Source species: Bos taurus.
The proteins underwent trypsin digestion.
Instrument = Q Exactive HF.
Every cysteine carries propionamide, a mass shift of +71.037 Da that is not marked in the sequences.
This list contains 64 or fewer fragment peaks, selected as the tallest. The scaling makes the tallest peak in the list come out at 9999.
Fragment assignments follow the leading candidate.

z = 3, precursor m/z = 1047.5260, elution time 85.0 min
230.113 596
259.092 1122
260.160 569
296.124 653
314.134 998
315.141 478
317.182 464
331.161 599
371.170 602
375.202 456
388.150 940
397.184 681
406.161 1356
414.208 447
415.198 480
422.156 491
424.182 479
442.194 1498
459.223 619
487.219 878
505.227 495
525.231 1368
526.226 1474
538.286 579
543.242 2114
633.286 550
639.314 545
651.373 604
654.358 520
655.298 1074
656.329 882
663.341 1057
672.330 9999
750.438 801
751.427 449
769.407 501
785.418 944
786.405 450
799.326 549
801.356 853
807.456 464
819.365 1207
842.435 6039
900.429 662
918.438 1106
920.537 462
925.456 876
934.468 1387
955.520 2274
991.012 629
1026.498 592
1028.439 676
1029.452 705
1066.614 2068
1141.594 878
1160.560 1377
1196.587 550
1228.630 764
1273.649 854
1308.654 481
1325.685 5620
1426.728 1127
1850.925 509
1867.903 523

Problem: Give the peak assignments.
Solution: 230.113 is internal TQ, 259.092 is b2, 296.124 is internal PDT-H2O, 314.134 is internal PDT, 331.161 is internal TQT, 371.170 is internal PSW, 375.202 is internal FVQ, 388.150 is b3-H2O, 397.184 is internal PNNA, 406.161 is b3, 415.198 is internal WVE, 442.194 is internal PDTQ, 487.219 is b4-H2O, 505.227 is b4, 526.226 is internal PNNAE, 543.242 is internal PDTQT, 633.286 is b5, 654.358 is internal PSWLGL, 655.298 is y6-NH3, 663.341 is y12^2+, 672.330 is y6, 785.418 is y7, 801.356 is b6-H2O, 819.365 is b6, 842.435 is y8, 900.429 is b7-H2O, 918.438 is b7, 925.456 is y17-H2O^2+, 934.468 is y17^2+, 955.520 is y9, 991.012 is y18^2+, 1141.594 is y10, 1160.560 is b9, 1228.630 is y11, 1273.649 is b10, 1308.654 is y12-NH3, 1325.685 is y12, 1426.728 is y13, 1867.903 is y17

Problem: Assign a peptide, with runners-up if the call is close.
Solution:
#1 EEFVQWVELLPDTQTPSWLGLPNNAEK - 99%

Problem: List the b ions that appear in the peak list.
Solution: b2, b3, b4, b5, b6, b7, b9 and b10.

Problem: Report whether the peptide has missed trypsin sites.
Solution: None.

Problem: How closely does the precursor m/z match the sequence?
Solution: Referenced to the computed m/z of 1047.5240, the error is +1.9 ppm.

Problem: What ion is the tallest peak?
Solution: m/z: 672.330 | Ion: y6 | Description: the last 6 residues (PNNAEK), charge 1+